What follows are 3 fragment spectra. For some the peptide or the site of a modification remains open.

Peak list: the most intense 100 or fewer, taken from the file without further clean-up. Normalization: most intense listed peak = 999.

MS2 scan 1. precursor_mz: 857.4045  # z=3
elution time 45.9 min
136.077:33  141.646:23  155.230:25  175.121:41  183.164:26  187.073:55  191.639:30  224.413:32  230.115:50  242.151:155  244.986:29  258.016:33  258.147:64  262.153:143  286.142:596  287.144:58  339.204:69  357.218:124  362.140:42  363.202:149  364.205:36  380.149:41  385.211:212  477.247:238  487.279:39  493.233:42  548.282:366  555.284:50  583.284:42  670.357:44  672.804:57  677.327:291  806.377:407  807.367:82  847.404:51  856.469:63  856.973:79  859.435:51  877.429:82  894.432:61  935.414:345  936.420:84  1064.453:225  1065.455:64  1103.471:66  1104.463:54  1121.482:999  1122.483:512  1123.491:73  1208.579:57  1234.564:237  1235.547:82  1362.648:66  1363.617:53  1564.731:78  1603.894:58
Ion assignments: 175.121 = y1 +R, 262.153 = y2 +S, 363.202 = y3 +T, 477.247 = y4 +N, 548.282 = y5 +A, 677.327 = y6 +E, 806.377 = y7 +E, 935.414 = y8 +E, 1064.453 = y9 +E, 1121.482 = y10 +G, 1234.564 = y11 +L, 1564.731 = y14 +TTQ, 286.142 = b3 +GDL, 385.211 = b4 +V, 877.429 = b8, 1103.471 = y10-18, 672.804 = y12-18(2+), 894.432 = y16-18(2+), 859.435 = b8-18, 258.147 = a3, 357.218 = a4, 187.073 = internal GE, 230.115 = internal QT, 242.151 = internal IQ, 362.140 = internal YSE-18, 380.149 = internal YSE, 493.233 = internal YSEI, 136.077 = imm. Y, 287.144 = b3 isotope, 364.205 = y3 isotope, 936.420 = y8 isotope, 1065.455 = y9 isotope, 1122.483 = y10 isotope, 1123.491 = y10 2nd isotope
Peptide matches: {"GDLVYSEIQTTQLGEEEEANTSR with an M+1 precursor": 0.80, "GDLVYSEIQ[Deamidated]TTQLGEEEEANTSR": 0.10}
Protein's organism: Homo sapiens

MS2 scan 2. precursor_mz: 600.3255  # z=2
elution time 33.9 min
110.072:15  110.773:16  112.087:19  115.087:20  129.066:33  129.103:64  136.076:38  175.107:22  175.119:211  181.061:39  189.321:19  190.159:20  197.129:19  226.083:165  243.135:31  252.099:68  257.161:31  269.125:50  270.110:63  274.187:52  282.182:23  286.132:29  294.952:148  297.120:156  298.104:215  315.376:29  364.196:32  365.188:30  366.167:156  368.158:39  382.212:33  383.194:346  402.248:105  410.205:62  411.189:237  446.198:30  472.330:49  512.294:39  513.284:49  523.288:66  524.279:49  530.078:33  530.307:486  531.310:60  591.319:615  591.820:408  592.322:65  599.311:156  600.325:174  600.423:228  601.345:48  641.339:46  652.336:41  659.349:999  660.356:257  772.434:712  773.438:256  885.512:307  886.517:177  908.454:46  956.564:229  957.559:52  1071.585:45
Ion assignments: 175.119 = y1 +R, 274.187 = y2 +V, 402.248 = y3 +Q, 530.307 = y4 +Q, 659.349 = y5 +E, 772.434 = y6 +L, 885.512 = y7 +L, 956.564 = y8 +A, 1071.585 = y9 +N[Deamidated], 257.161 = y2-17, 512.294 = y4-18, 513.284 = y4-17, 641.339 = y5-18, 226.083 = b2-18, 297.120 = b3-18, 298.104 = b3-17, 410.205 = b4-18, 411.189 = b4-17, 523.288 = b5-18, 524.279 = b5-17, 652.336 = b6-18, 908.454 = b8-18, 591.319 = prec-18(2+), 600.325 = prec(2+), 243.135 = internal LE, 112.087 = imm. R-17, 531.310 = y4 isotope, 591.820 = prec-18(2+) isotope, 592.322 = prec-18(2+) 2nd isotope, 660.356 = y5 isotope, 773.438 = y6 isotope, 886.517 = y7 isotope, 957.559 = y8 isotope
Peptide matches: {"QN[Deamidated]ALLEQQVR": 0.99}
Error: +4.9 ppm | Protein's organism: Homo sapiens | Order taken from the database: none

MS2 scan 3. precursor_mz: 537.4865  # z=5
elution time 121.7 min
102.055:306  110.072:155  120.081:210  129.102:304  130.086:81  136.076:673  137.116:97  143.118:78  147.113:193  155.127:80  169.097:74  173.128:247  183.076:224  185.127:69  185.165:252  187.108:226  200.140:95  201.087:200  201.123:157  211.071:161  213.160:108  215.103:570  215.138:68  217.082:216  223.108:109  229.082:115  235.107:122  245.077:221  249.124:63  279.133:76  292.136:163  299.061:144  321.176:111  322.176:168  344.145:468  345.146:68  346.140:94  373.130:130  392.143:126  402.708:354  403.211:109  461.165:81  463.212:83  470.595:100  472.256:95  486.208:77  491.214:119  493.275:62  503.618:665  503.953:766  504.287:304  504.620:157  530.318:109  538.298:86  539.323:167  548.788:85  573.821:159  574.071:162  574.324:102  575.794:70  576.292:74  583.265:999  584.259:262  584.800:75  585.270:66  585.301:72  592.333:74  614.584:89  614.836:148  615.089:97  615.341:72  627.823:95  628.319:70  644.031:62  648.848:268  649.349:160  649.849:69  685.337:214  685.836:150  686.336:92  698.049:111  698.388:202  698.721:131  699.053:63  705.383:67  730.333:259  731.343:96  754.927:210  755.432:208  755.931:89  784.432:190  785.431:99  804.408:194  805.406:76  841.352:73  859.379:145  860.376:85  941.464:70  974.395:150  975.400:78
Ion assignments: 147.113 = y1 +K, 321.176 = y3 +SS, 592.333 = y6 +TGI, 804.408 = y8 +PD, 402.708 = y8(2+), 941.464 = y9 +H, 584.800 = y11(2+) +QV, 648.848 = y12(2+) +K, 705.383 = y13(2+) +L, 470.595 = y13(3+), 754.927 = y14(2+) +V, 503.618 = y14(3+), 129.102 = y1-18, 130.086 = y1-17, 575.794 = y11-18(2+), 576.292 = y11-17(2+), 102.055 = imm. E, 110.072 = imm. H, 136.076 = imm. Y, 403.211 = y8(2+) isotope, 503.953 = y14(3+) isotope, 504.287 = y14(3+) 2nd isotope, 504.620 = y14(3+) 3rd isotope, 585.301 = y11(2+) isotope, 649.349 = y12(2+) isotope, 649.849 = y12(2+) 2nd isotope, 755.432 = y14(2+) isotope, 755.931 = y14(2+) 2nd isotope, 805.406 = y8 isotope
Peptide matches: {"[Acetyl]-ESYSIYVYKVLKQVHPDTGISSK": 0.98}
Error: +2.1 ppm | Order taken from the database: E1-K9, Q13-V14, P16-D17, T18-I20

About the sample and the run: The biological material was derived from Homo sapiens. Digestion of the proteins employed trypsin. The technique used to fragment the peptides was HCD.